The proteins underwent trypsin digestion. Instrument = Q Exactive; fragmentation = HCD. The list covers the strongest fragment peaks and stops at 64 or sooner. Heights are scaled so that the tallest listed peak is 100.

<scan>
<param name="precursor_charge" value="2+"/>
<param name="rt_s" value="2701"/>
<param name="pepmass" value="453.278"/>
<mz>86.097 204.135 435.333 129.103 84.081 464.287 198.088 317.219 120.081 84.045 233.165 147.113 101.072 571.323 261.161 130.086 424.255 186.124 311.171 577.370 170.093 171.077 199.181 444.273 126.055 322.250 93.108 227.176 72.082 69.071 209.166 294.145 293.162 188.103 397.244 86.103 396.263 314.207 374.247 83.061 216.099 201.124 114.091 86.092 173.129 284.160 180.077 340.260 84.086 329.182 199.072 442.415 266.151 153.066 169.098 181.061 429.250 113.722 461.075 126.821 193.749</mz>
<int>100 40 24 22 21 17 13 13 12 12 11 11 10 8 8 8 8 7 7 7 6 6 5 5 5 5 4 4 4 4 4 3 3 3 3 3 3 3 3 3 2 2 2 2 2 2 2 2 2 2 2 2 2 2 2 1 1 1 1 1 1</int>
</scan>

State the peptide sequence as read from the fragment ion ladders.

In neutral form, the 2+ precursor at m/z 453.278 has a mass of 904.541 Da.

y series, C-terminal end first, starting from the mass of water plus a proton (19.018):
y1 147.113: +128.095 = K
y2 204.135: +57.022 = G
y3 317.219: +113.084 = L/I
y4 464.287: +147.068 = F
y5 577.370: +113.083 = L/I
From the last y ion up to MH+: 328.18 = a gap that this step does not resolve

b series, N-terminal residue first, counted from a proton (1.007):
b2 216.099: +215.092 = maybe N + T, or Q + S; order not shown
b3 329.182: +113.083 = L/I

What the steps support is [215.092]LLFLGK; they leave the rest open. Any L could be I.

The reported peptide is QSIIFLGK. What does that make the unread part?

Gap 215.092 -> QS (215.091)
Peptide mass: 904.538 Da (calculated).

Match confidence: near certain
Peaks accounted for: 84.045 = Imm-Q-NH3, 84.081 = Imm-K-NH3, 86.097 = Imm-L/I, 101.072 = a1, 120.081 = Imm-F, 129.103 = y1-H2O, 130.086 = y1-NH3, 147.113 = y1, 173.129 = SI-CO internal, 186.124 = y2-H2O, 188.103 = a2, 198.088 = b2-H2O, 199.072 = b2-NH3, 199.181 = II-CO internal, 201.124 = SI internal, 204.135 = y2, 216.099 = b2, 227.176 = II internal, 233.165 = IF-CO internal, 261.161 = IF internal, 311.171 = b3-H2O, 314.207 = SII internal, 317.219 = y3, 329.182 = b3, 374.247 = IIF internal, 424.255 = b4-H2O, 444.273 = precursor-H2O 2+, 464.287 = y4, 571.323 = b5-H2O, 577.370 = y5